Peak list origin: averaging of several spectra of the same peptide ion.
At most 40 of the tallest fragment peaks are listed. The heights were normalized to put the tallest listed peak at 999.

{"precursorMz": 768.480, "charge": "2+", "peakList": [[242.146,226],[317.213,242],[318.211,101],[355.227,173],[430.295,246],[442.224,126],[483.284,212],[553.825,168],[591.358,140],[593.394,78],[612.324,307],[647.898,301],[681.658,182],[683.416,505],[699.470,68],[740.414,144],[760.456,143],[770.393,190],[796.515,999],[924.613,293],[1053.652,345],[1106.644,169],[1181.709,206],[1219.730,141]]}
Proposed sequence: AVALQEKPGLVILGK (high, 99%)
PTMs: none
Monoisotopic mass: 1534.9447 Da
Explained intensity: 91%
Bonds covered: 9 of 14
Order not fixed by the main ion series: A1-V2, G9-V11, L13-K15
Ions assigned: 796.515 = y8; 683.416 = y13²⁺; 1053.652 = y10; 612.324 = b6; 647.898 = y12²⁺; 924.613 = y9; 430.295 = y4; 317.213 = y3; 242.146 = b3; 483.284 = b5; 1181.709 = y11; 355.227 = b4; 1106.644 = b11; 553.825 = b11²⁺; 740.414 = b7; 1219.730 = b12; 591.358 = y11²⁺; 442.224 = int(ALQE); 318.211 = y3+i; 593.394 = int(PGLVIL); 699.470 = y7

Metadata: Taxonomy: Zea mays. Dissociation method: CID.